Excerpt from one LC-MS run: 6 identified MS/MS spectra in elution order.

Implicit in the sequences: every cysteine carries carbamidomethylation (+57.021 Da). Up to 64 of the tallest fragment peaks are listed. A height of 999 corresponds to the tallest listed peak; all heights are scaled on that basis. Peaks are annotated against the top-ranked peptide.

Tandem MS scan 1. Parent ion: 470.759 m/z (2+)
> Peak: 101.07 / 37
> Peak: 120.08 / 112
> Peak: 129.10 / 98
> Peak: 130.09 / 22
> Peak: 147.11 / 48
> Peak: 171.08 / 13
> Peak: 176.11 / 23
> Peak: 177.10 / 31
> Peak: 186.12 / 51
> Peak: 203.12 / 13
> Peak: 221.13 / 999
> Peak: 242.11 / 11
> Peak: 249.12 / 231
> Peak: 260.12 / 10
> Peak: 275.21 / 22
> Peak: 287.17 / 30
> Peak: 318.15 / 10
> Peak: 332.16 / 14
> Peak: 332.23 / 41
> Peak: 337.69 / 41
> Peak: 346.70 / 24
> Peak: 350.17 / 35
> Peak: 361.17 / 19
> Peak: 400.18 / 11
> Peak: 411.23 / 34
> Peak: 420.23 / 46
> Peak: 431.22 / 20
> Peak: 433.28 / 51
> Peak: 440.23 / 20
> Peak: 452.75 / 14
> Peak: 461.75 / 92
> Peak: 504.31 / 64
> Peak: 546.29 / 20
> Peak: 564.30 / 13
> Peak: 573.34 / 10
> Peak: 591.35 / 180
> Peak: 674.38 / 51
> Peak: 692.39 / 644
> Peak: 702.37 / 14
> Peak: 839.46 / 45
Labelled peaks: 221.13 [a2], 692.39 [y7], 249.12 [b2], 591.35 [y6], 120.08 [Imm-F], 129.10 [y1-H2O], 461.75 [p-H2O²⁺], 504.31 [y5], 433.28 [y4], 186.12 [int GK], 674.38 [y7-H2O], 147.11 [y1], 420.23 [y8²⁺], 839.46 [y8], 332.23 [y3], 337.69 [y7-H2O²⁺], 350.17 [b3], 411.23 [y8-H2O²⁺], 287.17 [y6-H2O²⁺], 346.70 [y7²⁺], 130.09 [y1-NH3], 275.21 [y2], 361.17 [int TSAT], 332.16 [b3-H2O], 242.11 [int TSA-H2O], 260.12 [int TSA], 573.34 [y6-H2O]
First choice: TFTSATGKK, 99%
Monoisotopic mass: 939.5025 Da; Share of listed intensity explained: 93%

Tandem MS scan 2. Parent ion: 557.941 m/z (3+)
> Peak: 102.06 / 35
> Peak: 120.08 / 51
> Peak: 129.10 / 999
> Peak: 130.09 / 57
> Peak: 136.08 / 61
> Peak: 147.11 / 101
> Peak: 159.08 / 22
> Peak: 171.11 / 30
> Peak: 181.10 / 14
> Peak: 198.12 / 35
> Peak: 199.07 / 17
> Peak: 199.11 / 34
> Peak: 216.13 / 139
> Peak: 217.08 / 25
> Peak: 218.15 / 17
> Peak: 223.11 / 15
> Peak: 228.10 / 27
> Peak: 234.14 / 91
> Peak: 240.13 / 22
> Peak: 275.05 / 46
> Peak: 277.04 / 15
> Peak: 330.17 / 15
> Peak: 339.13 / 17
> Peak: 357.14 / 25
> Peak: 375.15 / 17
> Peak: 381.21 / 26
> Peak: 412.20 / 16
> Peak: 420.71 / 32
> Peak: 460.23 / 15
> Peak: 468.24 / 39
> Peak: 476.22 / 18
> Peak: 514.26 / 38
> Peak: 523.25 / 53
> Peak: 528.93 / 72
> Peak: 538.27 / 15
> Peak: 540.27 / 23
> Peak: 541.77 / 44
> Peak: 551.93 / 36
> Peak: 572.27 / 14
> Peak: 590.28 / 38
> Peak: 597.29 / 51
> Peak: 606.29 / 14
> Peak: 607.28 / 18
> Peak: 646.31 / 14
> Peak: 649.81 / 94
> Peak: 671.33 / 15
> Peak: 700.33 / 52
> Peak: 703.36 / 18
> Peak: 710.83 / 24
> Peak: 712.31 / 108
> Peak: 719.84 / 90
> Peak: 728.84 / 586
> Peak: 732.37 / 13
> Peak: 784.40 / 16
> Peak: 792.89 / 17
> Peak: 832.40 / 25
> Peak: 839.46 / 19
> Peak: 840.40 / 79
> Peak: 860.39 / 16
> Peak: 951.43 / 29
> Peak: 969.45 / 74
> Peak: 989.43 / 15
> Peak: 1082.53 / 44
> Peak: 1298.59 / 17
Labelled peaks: 129.10 [y1-H2O], 728.84 [y13²⁺], 216.13 [b2], 712.31 [y6], 147.11 [y1], 649.81 [y11²⁺], 234.14 [y2], 719.84 [b13²⁺], 840.40 [y7], 969.45 [y8], 528.93 [y14³⁺], 130.09 [y1-NH3], 700.33 [y12²⁺], 597.29 [y5], 120.08 [Imm-F], 1082.53 [y9], 541.77 [y9²⁺], 468.24 [y4], 590.28 [b6], 551.93 [p-H2O³⁺], 102.06 [Imm-E], 198.12 [b2-H2O], 199.11 [b2-NH3], 420.71 [y7²⁺], 951.43 [y8-H2O], 381.21 [y3], 217.08 [int SE], 832.40 [b8], 710.83 [b13-H2O²⁺], 159.08 [int GT], 703.36 [b7], 476.22 [y8-H2O²⁺], 375.15 [int GTSE], 199.07 [int SE-H2O], 792.89 [y14²⁺], 412.20 [y7-NH3²⁺], 538.27 [b10²⁺], 330.17 [int SEL], 606.29 [y10²⁺], 572.27 [b6-H2O], 646.31 [b12²⁺]
First choice: SKGTSELEKDESFSK, 99%
Monoisotopic mass: 1670.7999 Da; Share of listed intensity explained: 86%

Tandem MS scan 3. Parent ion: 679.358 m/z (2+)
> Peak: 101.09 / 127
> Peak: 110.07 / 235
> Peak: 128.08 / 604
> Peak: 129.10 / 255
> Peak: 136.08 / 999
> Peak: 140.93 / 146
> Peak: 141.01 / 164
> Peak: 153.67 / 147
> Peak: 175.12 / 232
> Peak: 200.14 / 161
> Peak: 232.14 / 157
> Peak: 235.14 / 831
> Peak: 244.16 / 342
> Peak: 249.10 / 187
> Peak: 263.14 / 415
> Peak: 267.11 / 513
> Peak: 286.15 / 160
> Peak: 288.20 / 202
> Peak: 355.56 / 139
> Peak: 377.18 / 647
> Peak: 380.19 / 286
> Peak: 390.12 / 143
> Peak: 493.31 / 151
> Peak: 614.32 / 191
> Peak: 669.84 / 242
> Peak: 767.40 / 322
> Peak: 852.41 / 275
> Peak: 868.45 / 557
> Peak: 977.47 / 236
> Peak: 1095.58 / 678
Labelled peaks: 136.08 [Imm-Y], 235.14 [a2], 1095.58 [y10], 377.18 [b3], 868.45 [y8], 263.14 [b2], 244.16 [y2], 767.40 [y7], 129.10 [y1-H2O], 110.07 [Imm-H]
First choice: YVNLTTSPHTPK, 90%
Monoisotopic mass: 1356.7038 Da; Share of listed intensity explained: 54%

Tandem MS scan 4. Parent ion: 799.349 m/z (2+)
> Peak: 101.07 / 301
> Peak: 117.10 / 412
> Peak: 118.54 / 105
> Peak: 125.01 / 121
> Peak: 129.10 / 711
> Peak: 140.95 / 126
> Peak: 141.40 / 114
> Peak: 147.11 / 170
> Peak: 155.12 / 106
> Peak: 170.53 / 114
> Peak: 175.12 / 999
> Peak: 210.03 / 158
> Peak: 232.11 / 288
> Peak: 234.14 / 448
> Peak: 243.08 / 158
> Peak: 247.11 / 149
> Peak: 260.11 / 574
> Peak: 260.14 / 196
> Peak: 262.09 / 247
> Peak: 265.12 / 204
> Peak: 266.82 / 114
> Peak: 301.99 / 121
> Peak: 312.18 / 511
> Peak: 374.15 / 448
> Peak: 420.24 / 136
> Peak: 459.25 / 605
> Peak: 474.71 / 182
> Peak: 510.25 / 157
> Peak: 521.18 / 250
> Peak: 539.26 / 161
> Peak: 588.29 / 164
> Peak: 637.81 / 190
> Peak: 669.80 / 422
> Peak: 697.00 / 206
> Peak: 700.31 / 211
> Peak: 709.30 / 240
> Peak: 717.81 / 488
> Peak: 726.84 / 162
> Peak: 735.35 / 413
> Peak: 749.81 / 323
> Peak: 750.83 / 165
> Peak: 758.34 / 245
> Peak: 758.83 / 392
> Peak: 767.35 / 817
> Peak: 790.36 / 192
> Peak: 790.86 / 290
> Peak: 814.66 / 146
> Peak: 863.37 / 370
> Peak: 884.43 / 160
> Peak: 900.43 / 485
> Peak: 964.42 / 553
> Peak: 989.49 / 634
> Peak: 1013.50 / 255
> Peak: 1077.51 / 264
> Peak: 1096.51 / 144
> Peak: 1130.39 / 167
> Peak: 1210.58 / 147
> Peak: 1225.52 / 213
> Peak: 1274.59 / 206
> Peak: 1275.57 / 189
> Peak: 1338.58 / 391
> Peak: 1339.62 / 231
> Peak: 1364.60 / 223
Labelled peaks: 175.12 [y1], 767.35 [p-CH4SO²⁺], 459.25 [y3], 260.11 [b2], 964.42 [y7], 312.18 [y2], 717.81 [y11-CH4SO²⁺], 900.43 [y7-CH4SO], 374.15 [b3], 669.80 [y10²⁺], 1338.58 [y10], 749.81 [y11²⁺], 101.07 [Imm-Q], 232.11 [a2], 1077.51 [y8], 521.18 [b4], 1274.59 [y10-CH4SO], 588.29 [y4], 539.26 [y8²⁺]
First choice: VCNM(+15.99)LTM(+15.99)QEFHR, 99%
Monoisotopic mass: 1596.6847 Da; Share of listed intensity explained: 46%; Protein match: NADPH-protochlorophyllide oxidoreductase (AXG93_3825s1070, A0A176W842)

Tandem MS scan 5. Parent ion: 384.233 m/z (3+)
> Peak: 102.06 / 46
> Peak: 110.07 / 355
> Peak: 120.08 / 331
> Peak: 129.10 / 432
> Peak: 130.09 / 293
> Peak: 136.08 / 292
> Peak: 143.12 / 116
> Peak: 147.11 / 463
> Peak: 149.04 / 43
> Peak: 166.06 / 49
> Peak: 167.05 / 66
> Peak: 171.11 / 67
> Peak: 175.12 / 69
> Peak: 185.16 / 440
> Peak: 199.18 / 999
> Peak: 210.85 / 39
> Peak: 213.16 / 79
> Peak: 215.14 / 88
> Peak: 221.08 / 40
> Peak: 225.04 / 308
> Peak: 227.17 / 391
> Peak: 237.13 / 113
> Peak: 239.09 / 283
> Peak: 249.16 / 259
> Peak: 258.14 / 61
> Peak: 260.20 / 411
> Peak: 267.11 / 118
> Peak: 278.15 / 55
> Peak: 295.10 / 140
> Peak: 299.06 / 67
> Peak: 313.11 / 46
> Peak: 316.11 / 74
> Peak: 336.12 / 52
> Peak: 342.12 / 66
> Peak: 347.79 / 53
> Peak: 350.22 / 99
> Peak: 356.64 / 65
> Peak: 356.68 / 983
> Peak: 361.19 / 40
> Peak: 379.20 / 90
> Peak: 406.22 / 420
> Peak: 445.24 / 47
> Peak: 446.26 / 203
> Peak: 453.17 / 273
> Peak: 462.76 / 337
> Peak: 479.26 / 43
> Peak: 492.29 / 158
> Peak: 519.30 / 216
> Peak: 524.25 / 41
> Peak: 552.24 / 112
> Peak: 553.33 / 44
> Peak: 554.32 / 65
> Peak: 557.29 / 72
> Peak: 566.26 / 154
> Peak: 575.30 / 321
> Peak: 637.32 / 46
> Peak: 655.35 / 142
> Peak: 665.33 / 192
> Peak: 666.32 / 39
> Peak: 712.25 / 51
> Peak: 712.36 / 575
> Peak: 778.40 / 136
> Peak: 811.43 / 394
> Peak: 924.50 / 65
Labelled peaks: 199.18 [a2], 356.68 [y6²⁺], 712.36 [y6], 147.11 [y1], 185.16 [int LV-CO], 129.10 [y1-H2O], 406.22 [y7²⁺], 260.20 [y2], 811.43 [y7], 227.17 [b2], 110.07 [Imm-H], 462.76 [y8²⁺], 575.30 [y5], 130.09 [y1-NH3], 453.17 [int HEGE], 519.30 [y9²⁺], 446.26 [y4], 267.11 [int HE], 237.13 [int VH], 350.22 [int LVH], 213.16 [int LV], 316.11 [int EGE], 557.29 [y5-H2O], 924.50 [y8], 102.06 [Imm-E], 479.26 [int LVHE]
First choice: IILVHEGEIK, 99%
Monoisotopic mass: 1149.6758 Da; Share of listed intensity explained: 67%; Protein match: ABC-type xenobiotic transporter (AXG93_2550s1470, A0A176VLG8)

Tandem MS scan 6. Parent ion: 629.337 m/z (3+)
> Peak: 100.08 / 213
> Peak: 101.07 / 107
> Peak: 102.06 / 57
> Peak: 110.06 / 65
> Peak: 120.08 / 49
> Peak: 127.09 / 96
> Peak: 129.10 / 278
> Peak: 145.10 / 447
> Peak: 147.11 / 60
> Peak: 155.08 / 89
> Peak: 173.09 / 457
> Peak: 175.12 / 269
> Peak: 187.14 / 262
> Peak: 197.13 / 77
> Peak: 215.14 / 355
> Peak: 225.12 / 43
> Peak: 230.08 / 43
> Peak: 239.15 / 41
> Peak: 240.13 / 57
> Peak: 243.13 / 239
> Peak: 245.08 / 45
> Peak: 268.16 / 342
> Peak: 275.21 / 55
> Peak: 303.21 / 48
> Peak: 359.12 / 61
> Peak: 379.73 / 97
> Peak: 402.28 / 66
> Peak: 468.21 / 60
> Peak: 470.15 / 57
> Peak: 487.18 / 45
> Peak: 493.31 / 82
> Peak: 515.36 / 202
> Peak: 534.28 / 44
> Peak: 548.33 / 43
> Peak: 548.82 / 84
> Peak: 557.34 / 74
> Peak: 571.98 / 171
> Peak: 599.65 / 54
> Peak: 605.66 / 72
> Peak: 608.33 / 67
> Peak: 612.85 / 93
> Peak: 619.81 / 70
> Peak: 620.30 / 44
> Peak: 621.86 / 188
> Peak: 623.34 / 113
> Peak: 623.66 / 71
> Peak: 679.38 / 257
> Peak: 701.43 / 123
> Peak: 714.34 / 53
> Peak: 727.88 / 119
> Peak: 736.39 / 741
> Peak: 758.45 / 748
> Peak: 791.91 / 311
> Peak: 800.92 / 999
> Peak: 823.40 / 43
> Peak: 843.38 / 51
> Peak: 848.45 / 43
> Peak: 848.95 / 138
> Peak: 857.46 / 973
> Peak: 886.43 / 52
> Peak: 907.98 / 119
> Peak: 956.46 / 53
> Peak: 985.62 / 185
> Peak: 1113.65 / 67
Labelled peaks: 800.92 [y14²⁺], 857.46 [y15²⁺], 758.45 [y7], 736.39 [y13²⁺], 173.09 [b2], 145.10 [a2], 215.14 [int TL], 268.16 [b3-H2O], 791.91 [y14-H2O²⁺], 175.12 [y1], 187.14 [int TL-CO], 679.38 [y12²⁺], 243.13 [int LE], 515.36 [y4], 621.86 [y11²⁺], 985.62 [y9], 571.98 [y15³⁺], 848.95 [y15-NH3²⁺], 701.43 [y6], 727.88 [y13-NH3²⁺], 907.98 [y16²⁺], 623.34 [p-H2O³⁺], 101.07 [Imm-Q], 379.73 [y7²⁺], 612.85 [y11-H2O²⁺], 155.08 [b2-H2O], 548.82 [y10-NH3²⁺], 493.31 [y9²⁺], 197.13 [int TL-H2O], 557.34 [y10²⁺], 605.66 [y16³⁺], 623.66 [p-NH3³⁺], 619.81 [b12-H2O²⁺], 402.28 [y3], 359.12 [int END], 102.06 [Imm-E], 303.21 [y2], 245.08 [int DE], 487.18 [int NDEQ], 534.28 [y14³⁺], 620.30 [b12-NH3²⁺], 230.08 [int ND], 848.45 [y15-H2O²⁺], 225.12 [int LE-H2O], 548.33 [y10-H2O²⁺]
First choice: ATLENDEQKVGADIVKR, 99%
Monoisotopic mass: 1884.9905 Da; Share of listed intensity explained: 86%; Protein match: RuBisCO large subunit-binding protein subunit beta, chloroplastic (AXG93_3040s1370, A0A176VZV5)

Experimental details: The biological material was derived from Marchantia polymorpha. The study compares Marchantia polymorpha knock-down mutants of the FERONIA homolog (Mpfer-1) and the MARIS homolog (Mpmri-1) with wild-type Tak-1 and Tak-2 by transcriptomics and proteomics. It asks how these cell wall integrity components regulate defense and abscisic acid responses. Experimental condition: run type: fraction series; material: thallus with rhizoids; pooled conditions: Tak-1, Tak-2, Mpfer-1, Mpmri-1; extract: strong cation exchange fractionation; fraction: SCX fraction 8. The digest was prepared with trypsin. Note that the data were acquired on Q Exactive Plus with HCD fragmentation.